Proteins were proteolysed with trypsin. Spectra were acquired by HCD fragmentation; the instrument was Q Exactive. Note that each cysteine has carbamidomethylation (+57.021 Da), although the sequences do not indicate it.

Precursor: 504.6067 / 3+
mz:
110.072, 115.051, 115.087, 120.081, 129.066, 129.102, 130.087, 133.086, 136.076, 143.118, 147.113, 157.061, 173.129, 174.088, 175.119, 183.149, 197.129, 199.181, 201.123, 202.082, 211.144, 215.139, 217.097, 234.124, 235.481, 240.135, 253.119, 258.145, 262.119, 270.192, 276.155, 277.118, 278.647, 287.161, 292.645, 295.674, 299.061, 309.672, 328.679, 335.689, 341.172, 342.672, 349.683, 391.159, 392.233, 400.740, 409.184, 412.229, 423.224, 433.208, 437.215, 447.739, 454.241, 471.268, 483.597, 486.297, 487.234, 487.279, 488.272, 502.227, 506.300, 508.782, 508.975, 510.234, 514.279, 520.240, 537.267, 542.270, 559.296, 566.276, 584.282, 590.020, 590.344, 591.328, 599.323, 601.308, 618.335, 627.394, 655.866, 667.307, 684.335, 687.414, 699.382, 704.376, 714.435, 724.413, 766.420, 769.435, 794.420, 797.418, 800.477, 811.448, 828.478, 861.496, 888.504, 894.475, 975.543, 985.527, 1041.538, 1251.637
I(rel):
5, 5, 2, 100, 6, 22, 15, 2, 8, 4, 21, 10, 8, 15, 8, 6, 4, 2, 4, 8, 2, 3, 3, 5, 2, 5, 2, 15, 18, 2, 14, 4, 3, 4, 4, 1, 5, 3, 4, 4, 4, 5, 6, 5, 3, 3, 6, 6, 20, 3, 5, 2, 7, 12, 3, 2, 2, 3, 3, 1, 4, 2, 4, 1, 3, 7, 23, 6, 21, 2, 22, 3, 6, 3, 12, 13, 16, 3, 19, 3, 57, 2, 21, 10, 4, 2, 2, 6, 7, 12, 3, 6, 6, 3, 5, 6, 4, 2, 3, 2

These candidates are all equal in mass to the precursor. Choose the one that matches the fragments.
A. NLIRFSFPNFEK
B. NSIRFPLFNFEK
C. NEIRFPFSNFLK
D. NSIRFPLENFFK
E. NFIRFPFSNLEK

Chosen: B (NSIRFPLFNFEK).

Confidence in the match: 99%
Ion assignments: 120.081 -> F immonium, 129.102 -> y1-H2O, 130.087 -> y1-NH3, 147.113 -> y1, 173.129 -> internal SI-CO, 174.088 -> a2, 183.149 -> internal PL-CO, 201.123 -> internal SI, 202.082 -> b2, 211.144 -> internal PL, 234.124 -> internal FN-CO, 258.145 -> y2-H2O, 262.119 -> internal FN, 270.192 -> internal IR, 276.155 -> y2, 277.118 -> internal FE, 309.672 -> b5^2, 342.672 -> y5^2, 349.683 -> b6-NH3^2, 391.159 -> internal NFE, 409.184 -> internal FNF, 423.224 -> y3, 447.739 -> y7^2, 454.241 -> b4-NH3, 471.268 -> b4, 488.272 -> b8^2, 520.240 -> y4-NH3, 537.267 -> y4, 590.344 -> a5, 599.323 -> y9^2, 601.308 -> b5-NH3, 618.335 -> b5, 655.866 -> y10^2, 667.307 -> y5-NH3, 684.335 -> y5, 699.382 -> y11^2, 797.418 -> y6, 800.477 -> a7, 811.448 -> b7-NH3, 828.478 -> b7, 894.475 -> y7, 975.543 -> b8, 1041.538 -> y8